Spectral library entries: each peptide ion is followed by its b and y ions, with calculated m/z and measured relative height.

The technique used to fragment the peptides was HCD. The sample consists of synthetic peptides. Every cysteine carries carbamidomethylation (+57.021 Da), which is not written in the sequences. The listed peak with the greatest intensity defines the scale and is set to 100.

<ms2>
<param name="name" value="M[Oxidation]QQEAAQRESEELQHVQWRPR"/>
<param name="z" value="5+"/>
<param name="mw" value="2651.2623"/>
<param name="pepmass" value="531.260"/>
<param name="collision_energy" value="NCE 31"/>
<masses>175.119 272.172 276.101 307.680 326.851 369.537 371.709 404.160 407.232 421.243 450.246 489.773 493.260 522.271 533.202 553.802 565.285 588.259 604.240 610.344 617.319 652.780 660.005 674.865 683.684 707.363 717.302 739.387 742.411 750.377 782.903 841.479 847.424</masses>
<heights>5 7 17 1 19 3 8 6 14 30 9 100 4 6 4 70 3 2 1 28 11 4 23 16 36 37 7 8 4 20 5 2 10</heights>
<annotation>"y1" "y2" "b2" "y4++" "y7+++" "y8+++" "y5++" "b3" "y9+++" "y6++" "y10+++" "y7++" "y11+++" "y12+++" "b4" "y8++" "y13+++" "b10++" "b5" "y9++" "y14+++" "b11++" "y15+++" "y10++" "y16+++" "y17+++" "b12++" "y11++" "y5" "y18+++" "y12++" "y6" "y13++"</annotation>
</ms2>

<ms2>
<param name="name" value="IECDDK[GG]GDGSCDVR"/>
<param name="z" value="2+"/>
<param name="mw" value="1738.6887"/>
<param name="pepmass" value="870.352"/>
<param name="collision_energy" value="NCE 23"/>
<masses>175.119 243.134 274.187 389.214 403.165 518.192 549.245 611.759 633.218 636.277 693.298 749.288 808.325 813.810 865.347 875.356 932.378 1047.405 1104.426 1107.485 1222.512 1337.539 1466.516 1497.569 1565.584</masses>
<heights>10 7 37 3 8 9 7 4 20 5 27 100 8 45 49 27 6 21 4 21 15 12 17 6 5</heights>
<annotation>"y1" "b2" "y2" "y3" "b3" "b4" "y4" "y10++" "b5" "y5" "y6" "y12++" "y7" "y13++" "y8" "b6" "b7" "b8" "b9" "y9" "y10" "y11" "b12" "y12" "b13"</annotation>
</ms2>

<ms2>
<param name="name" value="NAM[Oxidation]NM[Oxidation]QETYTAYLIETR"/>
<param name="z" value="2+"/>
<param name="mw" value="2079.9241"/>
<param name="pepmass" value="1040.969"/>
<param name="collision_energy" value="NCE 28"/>
<masses>175.119 186.087 276.167 333.123 405.209 447.166 518.293 594.201 631.377 722.260 794.441 817.890 851.302 865.478 874.912 948.429 952.350 966.525 983.948 1115.413 1129.589 1216.461 1230.636 1287.498 1359.679 1487.738 1563.645 1634.773 1676.729 1748.816</masses>
<heights>9 6 42 27 100 12 67 23 72 10 60 3 15 45 4 25 6 73 6 8 50 3 62 5 42 31 3 6 1 6</heights>
<annotation>"y1" "b2" "y2" "b3" "y3" "b4" "y4" "b5" "y5" "b6" "y6" "y13++" "b7" "y7" "y14++" "y15++" "b8" "y8" "y16++" "b9" "y9" "b10" "y10" "b11" "y11" "y12" "b13" "y13" "b14" "y14"</annotation>
</ms2>

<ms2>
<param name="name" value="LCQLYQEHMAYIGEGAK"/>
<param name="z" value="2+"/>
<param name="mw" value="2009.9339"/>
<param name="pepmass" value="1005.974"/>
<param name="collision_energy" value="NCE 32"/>
<masses>147.113 218.150 274.122 275.171 402.181 461.235 515.265 574.320 678.328 737.383 808.420 939.460 949.432 1072.488 1076.519 1203.529 1205.562 1274.566 1333.620 1437.629 1496.684 1609.768</masses>
<heights>31 17 64 46 92 100 27 32 14 30 40 47 21 26 70 19 39 28 34 16 51 15</heights>
<annotation>"y1" "y2" "b2" "y3" "b3" "y5" "b4" "y6" "b5" "y7" "y8" "y9" "y16++" "b8" "y10" "b9" "y11" "b10" "y12" "b11" "y13" "y14"</annotation>
</ms2>

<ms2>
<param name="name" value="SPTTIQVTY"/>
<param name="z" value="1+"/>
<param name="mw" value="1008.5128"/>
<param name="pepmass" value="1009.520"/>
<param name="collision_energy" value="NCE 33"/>
<masses>182.081 185.092 283.129 286.140 382.197 387.187 500.271 510.256 628.330 727.398</masses>
<heights>7 36 26 24 5 100 57 7 64 19</heights>
<annotation>"y1" "b2" "y2" "b3" "y3" "b4" "b5" "y4" "b6" "b7"</annotation>
</ms2>

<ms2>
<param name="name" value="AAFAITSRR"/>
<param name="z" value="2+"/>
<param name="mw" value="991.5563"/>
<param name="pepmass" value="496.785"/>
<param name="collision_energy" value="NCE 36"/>
<masses>143.081 175.119 260.154 290.150 316.696 331.220 352.214 361.187 418.252 425.748 461.267 474.271 519.300 575.319 632.384 703.421 818.452 850.489</masses>
<heights>27 98 4 100 12 4 25 46 10 82 42 6 43 2 31 30 15 11</heights>
<annotation>"b2" "y1" "y4++" "b3" "y5++" "y2" "y6++" "b4" "y3" "y7++" "y8++" "b5" "y4" "b6" "y5" "y6" "b8" "y7"</annotation>
</ms2>

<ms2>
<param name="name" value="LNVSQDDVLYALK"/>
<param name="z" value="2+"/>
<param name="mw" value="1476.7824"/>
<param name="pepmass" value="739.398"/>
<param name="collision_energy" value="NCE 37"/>
<masses>147.113 228.134 260.197 327.203 331.234 494.297 607.381 706.450 821.477 936.504 1064.562 1151.594 1250.663</masses>
<heights>24 100 18 8 27 32 20 12 12 19 9 23 5</heights>
<annotation>"y1" "b2" "y2" "b3" "y3" "y4" "y5" "y6" "y7" "y8" "y9" "y10" "y11"</annotation>
</ms2>

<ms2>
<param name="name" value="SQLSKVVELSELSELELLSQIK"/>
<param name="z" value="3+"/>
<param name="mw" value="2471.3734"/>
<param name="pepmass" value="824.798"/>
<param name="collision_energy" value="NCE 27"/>
<masses>147.113 216.098 260.197 329.182 388.255 416.214 475.287 492.790 536.306 536.816 544.309 588.372 600.827 636.874 643.377 657.369 700.885 701.456 742.446 765.406 821.949 830.498 871.488 886.470 943.012 943.582 984.572 999.554 1071.604 1072.625 1129.149 1159.657 1163.641 1200.647 1272.741 1313.731 1400.763 1401.784 1488.816 1529.806</masses>
<heights>36 39 19 14 18 4 100 6 7 3 7 34 15 2 14 14 10 33 22 8 10 62 22 13 6 38 29 4 11 30 3 52 4 26 10 8 3 5 3 3</heights>
<annotation>"y1" "b2" "y2" "b3" "y3" "b4" "y4" "b9++" "b10++" "y9++" "b5" "y5" "b11++" "y11++" "b6" "b12++" "b13++" "y6" "b7" "b14++" "b15++" "y7" "b8" "b16++" "b17++" "y8" "b9" "b18++" "b10" "y9" "y20++" "y10" "b21++" "b11" "y11" "b12" "b13" "y12" "y13" "b14"</annotation>
</ms2>

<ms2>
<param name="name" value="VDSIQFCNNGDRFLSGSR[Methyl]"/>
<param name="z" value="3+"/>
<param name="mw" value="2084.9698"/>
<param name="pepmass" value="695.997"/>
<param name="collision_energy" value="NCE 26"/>
<masses>215.103 302.135 415.219 418.741 420.220 504.765 543.277 561.786 618.808 698.823 772.357 777.344 836.386 892.928 936.445 993.958</masses>
<heights>10 14 4 2 3 2 3 3 9 33 76 1 100 14 33 19</heights>
<annotation>"b2" "b3" "b4" "y7++" "y4" "y9++" "b5" "y10++" "y11++" "y12++" "y13++" "b13++" "y14++" "y15++" "y16++" "y17++"</annotation>
</ms2>

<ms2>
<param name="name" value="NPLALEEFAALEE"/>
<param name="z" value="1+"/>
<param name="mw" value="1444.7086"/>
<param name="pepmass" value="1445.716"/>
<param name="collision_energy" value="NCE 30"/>
<masses>212.103 325.187 396.224 509.308 638.351 767.393 914.462 985.499 1056.536</masses>
<heights>19 47 100 46 55 71 47 34 31</heights>
<annotation>"b2" "b3" "b4" "b5" "b6" "b7" "b8" "b9" "b10"</annotation>
</ms2>

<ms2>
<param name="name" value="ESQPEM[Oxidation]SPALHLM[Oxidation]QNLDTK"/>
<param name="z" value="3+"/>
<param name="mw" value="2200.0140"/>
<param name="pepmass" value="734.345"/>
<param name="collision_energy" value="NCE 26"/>
<masses>248.160 345.140 698.866 742.382 815.900 865.408 880.421 919.924 928.948 978.492</masses>
<heights>9 5 11 16 13 2 6 3 100 2</heights>
<annotation>"y2" "b3" "y12++" "y13++" "y14++" "y7" "y15++" "b16++" "y16++" "y8"</annotation>
</ms2>